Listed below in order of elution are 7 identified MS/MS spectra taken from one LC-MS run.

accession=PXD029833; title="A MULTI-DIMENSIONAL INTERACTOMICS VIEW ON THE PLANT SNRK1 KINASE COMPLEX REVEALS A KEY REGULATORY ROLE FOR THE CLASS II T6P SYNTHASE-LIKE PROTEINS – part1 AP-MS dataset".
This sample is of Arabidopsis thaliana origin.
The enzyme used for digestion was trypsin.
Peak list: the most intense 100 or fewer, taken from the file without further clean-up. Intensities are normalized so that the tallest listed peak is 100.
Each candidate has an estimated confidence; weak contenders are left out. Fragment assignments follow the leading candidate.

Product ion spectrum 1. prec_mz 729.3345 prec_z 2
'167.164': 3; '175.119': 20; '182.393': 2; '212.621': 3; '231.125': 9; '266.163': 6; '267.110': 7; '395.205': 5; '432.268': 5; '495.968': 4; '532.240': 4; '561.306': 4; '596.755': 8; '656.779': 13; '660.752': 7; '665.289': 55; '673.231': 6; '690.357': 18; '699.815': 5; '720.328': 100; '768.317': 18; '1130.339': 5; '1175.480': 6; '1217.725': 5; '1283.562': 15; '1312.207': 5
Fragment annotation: 720.328 is precursor-H2O^2; 665.289 is y10^2; 175.119 is y1; 690.357 is y5; 768.317 is b6; 1283.562 is b10; 656.779 is y10-NH3^2; 596.755 is y9^2; 267.110 is int(HE); 1175.480 is y9-NH3; 266.163 is b2; 395.205 is b3; 432.268 is y3; 561.306 is y4; 532.240 is y8^2
ID: KHEEEDEETRR, probability 99%

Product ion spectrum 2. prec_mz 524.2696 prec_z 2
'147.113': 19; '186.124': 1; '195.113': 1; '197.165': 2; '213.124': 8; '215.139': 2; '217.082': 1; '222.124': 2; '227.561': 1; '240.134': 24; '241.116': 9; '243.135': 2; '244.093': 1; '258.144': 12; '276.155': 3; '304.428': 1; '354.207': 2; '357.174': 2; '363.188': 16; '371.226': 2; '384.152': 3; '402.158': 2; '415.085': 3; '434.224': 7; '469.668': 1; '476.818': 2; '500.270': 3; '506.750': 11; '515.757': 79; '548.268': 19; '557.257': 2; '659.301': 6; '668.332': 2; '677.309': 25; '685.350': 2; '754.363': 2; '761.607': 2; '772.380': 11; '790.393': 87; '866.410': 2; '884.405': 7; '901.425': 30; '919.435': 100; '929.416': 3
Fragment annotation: 919.435 is y8; 790.393 is y7; 515.757 is precursor-NH3^2; 901.425 is b8; 677.309 is y6; 240.134 is b2-H2O; 548.268 is y5; 147.113 is y1; 363.188 is y3; 258.144 is b2; 772.380 is b7; 241.116 is b2-NH3; 434.224 is y4; 884.405 is b8-NH3; 659.301 is y6-H2O; 276.155 is y2; 500.270 is b4; 685.350 is b6; 215.139 is int(EL-CO); 402.158 is int(ENAS); 243.135 is int(EL); 357.174 is int(LEN); 371.226 is b3; 244.093 is int(EN); 217.082 is int(SE)
ID: KELENASEK, probability 99%

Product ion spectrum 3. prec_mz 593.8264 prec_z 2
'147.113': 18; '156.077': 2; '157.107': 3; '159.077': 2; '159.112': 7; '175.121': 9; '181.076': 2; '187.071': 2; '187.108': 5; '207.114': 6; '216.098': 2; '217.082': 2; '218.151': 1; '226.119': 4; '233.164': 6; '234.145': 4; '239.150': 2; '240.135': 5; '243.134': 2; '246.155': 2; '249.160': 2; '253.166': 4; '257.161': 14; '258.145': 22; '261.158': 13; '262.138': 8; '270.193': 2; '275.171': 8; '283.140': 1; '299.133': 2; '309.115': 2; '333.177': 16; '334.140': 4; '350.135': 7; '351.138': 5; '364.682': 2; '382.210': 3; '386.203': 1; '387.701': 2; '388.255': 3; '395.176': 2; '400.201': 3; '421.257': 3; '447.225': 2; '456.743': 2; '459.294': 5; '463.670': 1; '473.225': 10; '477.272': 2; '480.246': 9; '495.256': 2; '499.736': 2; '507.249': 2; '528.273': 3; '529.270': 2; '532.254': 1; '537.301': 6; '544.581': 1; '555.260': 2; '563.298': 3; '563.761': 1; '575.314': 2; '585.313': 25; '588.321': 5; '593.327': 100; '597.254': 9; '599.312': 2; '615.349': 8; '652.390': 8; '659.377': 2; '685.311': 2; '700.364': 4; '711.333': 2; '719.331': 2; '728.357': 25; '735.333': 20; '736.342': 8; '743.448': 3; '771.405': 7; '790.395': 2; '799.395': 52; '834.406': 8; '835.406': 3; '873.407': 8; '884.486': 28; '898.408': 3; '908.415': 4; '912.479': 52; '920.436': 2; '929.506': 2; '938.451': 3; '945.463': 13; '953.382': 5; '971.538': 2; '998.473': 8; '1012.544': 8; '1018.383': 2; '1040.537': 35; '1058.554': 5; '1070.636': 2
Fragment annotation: 799.395 is b7; 912.479 is b8; 1040.537 is b9; 884.486 is a8; 585.313 is precursor-NH3^2; 728.357 is b6; 258.145 is y2-NH3; 147.113 is y1; 257.161 is y2-H2O; 1012.544 is a9; 275.171 is y2; 771.405 is a7; 459.294 is y4; 700.364 is a6; 253.166 is b2-NH3; 528.273 is b4; 400.201 is b7^2; 388.255 is y3; 382.210 is b3-NH3; 659.377 is y6; 599.312 is b5; 456.743 is b8^2; 270.193 is b2; 364.682 is b6^2; 711.333 is b6-NH3
ID: LREEAEALQK, probability 99%

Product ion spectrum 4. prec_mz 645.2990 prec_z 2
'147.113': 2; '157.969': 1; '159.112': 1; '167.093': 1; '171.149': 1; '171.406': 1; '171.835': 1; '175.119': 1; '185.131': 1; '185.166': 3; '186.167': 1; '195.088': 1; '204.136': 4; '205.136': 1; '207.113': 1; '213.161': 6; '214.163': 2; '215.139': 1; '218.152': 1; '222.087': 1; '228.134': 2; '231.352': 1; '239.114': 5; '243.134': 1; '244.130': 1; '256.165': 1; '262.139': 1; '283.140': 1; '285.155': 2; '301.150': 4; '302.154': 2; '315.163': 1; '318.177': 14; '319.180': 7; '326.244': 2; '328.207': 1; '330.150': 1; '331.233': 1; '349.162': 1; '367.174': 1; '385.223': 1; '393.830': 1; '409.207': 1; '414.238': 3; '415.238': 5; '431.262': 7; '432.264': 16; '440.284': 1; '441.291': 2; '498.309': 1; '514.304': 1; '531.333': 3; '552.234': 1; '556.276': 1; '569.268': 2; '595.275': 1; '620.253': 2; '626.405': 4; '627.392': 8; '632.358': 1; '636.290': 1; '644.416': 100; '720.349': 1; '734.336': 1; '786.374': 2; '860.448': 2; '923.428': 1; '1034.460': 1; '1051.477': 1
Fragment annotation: 239.114 is b2; 147.113 is y1; 786.374 is y6; 636.290 is precursor-H2O^2; 262.139 is y2; 923.428 is y7; 1034.460 is y8-NH3; 556.276 is y4; 367.174 is b3; 1051.477 is y8; 349.162 is b3-H2O; 409.207 is y3; 734.336 is b6; 244.130 is y2-H2O
ID: THQHTEFFDK, probability 90%

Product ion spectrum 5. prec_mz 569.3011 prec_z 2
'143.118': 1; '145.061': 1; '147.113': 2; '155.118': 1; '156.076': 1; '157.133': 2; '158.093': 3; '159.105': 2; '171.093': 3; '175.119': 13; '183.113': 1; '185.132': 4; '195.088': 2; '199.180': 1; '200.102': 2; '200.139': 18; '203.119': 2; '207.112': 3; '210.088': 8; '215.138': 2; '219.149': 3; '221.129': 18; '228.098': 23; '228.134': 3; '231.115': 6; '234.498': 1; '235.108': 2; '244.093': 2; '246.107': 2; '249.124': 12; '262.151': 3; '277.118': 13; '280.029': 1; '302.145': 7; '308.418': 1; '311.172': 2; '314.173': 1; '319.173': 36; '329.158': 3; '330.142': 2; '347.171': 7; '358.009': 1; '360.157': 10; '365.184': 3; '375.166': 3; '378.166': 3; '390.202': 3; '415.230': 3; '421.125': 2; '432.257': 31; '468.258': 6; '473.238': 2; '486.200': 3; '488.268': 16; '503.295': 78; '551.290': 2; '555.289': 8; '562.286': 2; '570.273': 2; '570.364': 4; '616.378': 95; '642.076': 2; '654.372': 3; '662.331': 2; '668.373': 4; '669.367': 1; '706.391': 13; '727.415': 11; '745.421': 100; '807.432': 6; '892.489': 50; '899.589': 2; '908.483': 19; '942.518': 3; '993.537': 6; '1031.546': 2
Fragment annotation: 745.421 is y7; 616.378 is y6; 503.295 is y5; 892.489 is y8; 319.173 is y3; 432.257 is y4; 228.098 is b3-H2O; 221.129 is int(TF-CO); 488.268 is y9-H2O^2; 277.118 is int(FE); 175.119 is y1; 249.124 is int(TF); 727.415 is y7-H2O; 360.157 is int(TFE-H2O); 302.145 is y3-NH3; 993.537 is y9; 415.230 is y4-NH3; 378.166 is int(TFE); 390.202 is int(FEL); 158.093 is y1-NH3; 262.151 is y2; 375.166 is b4-H2O; 246.107 is b3; 314.173 is int(ELA); 145.061 is b2
ID: GSTFELAIGSR, probability 99%

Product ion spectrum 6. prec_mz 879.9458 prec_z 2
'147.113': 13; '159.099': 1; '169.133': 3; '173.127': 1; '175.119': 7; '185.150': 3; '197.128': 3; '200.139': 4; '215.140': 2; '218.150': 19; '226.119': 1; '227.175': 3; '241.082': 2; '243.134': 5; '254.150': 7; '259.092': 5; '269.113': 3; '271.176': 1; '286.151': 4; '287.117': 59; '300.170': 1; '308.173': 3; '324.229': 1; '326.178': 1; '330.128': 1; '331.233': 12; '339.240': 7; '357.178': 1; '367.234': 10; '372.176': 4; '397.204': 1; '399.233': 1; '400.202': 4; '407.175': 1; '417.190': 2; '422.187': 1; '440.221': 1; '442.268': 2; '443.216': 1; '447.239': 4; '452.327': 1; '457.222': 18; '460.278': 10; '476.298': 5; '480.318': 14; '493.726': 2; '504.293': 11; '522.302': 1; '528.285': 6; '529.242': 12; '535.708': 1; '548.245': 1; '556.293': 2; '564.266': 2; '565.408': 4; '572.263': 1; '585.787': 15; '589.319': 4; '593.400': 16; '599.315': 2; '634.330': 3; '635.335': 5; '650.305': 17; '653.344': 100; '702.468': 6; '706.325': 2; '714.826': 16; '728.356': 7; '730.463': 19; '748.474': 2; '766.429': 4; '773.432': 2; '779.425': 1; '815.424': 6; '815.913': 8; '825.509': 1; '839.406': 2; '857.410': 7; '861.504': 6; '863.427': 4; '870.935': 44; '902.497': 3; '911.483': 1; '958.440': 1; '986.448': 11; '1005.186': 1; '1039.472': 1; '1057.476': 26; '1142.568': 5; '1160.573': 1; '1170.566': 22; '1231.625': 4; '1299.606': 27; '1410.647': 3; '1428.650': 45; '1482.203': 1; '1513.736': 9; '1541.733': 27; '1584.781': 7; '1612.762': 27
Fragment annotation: 1428.650 is b12; 870.935 is precursor-H2O^2; 1541.733 is b13; 1299.606 is b11; 1612.762 is b14; 1057.476 is b9; 1170.566 is b10; 218.150 is y2; 650.305 is b11^2; 714.826 is b12^2; 585.787 is b10^2; 147.113 is y1; 331.233 is y3; 529.242 is b9^2; 986.448 is b8; 460.278 is y4; 1513.736 is a13; 1584.781 is a14; 728.356 is b6; 857.410 is b7; 528.285 is b4; 815.424 is y14^2; 243.134 is int(LE); 259.092 is int(EE); 1142.568 is y10-H2O; 372.176 is int(LEE); 286.151 is b2; 1231.625 is y11; 589.319 is y5; 200.139 is y2-H2O; 902.497 is y8; 1410.647 is b12-H2O; 493.726 is b8^2; 241.082 is int(EE-H2O); 773.432 is y7; 442.268 is y4-H2O; 706.325 is b12-NH3^2; 215.140 is int(LE-CO); 839.406 is b7-H2O; 599.315 is b5; 1039.472 is b9-H2O; 330.128 is int(EAE); 572.263 is y10-NH3^2; 1160.573 is y10; 399.233 is b3; 443.216 is int(LEAE)
ID: ERLEAEEEALEELAK, probability 99%

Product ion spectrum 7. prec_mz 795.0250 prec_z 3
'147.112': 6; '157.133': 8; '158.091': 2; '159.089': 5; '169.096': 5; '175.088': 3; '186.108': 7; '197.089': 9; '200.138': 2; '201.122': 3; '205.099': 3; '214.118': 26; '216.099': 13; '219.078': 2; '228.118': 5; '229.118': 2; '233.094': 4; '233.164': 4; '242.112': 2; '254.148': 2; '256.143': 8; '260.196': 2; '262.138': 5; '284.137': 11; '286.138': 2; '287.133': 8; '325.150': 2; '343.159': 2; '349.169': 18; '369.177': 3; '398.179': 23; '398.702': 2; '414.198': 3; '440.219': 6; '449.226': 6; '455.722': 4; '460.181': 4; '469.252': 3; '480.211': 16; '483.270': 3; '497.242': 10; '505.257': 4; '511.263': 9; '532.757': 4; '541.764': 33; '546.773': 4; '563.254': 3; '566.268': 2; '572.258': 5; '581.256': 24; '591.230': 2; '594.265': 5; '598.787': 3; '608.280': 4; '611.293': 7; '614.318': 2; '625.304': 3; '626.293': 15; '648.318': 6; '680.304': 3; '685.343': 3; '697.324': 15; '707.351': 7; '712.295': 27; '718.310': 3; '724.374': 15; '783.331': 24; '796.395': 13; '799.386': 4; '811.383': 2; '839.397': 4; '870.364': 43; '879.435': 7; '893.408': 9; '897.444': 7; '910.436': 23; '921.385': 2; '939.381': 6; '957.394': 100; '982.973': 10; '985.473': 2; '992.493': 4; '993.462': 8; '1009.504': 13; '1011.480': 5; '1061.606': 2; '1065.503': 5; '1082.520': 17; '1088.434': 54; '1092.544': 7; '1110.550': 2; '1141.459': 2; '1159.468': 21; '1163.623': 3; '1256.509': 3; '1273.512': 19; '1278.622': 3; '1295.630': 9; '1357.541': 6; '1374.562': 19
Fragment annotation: 957.394 is y9; 1088.434 is y10; 870.364 is y8; 712.295 is y6; 214.118 is b2; 581.256 is y5; 783.331 is y7; 910.436 is b8; 398.179 is int(NPW); 1159.468 is y11; 1273.512 is y12; 1374.562 is y13; 349.169 is y3; 480.211 is y4; 626.293 is int(PWNID); 697.324 is int(PWNIDA); 724.374 is b6; 1009.504 is b9; 284.137 is int(PW); 497.242 is b4; 197.089 is b2-NH3; 1295.630 is b12; 893.408 is b8-NH3; 511.263 is int(PWNI); 287.133 is int(TNA); 256.143 is int(PW-CO); 707.351 is b6-NH3; 611.293 is b5; 1092.544 is b10-H2O; 939.381 is y9-H2O; 147.112 is y1; 1357.541 is y13-NH3; 159.089 is immonium W; 594.265 is b5-NH3; 262.138 is y2; 839.397 is b7; 233.094 is int(MT); 414.198 is int(NIDA); 469.252 is a4; 205.099 is int(MT-CO); 175.088 is y3^2; 201.122 is int(VT); 1110.550 is b10; 286.138 is int(DAV); 219.078 is int(MS); 1141.459 is y11-H2O; 343.159 is int(NID); 229.118 is int(ID)
ID: VNPWNIDAVTNAMSSAMTMSDK, probability 90%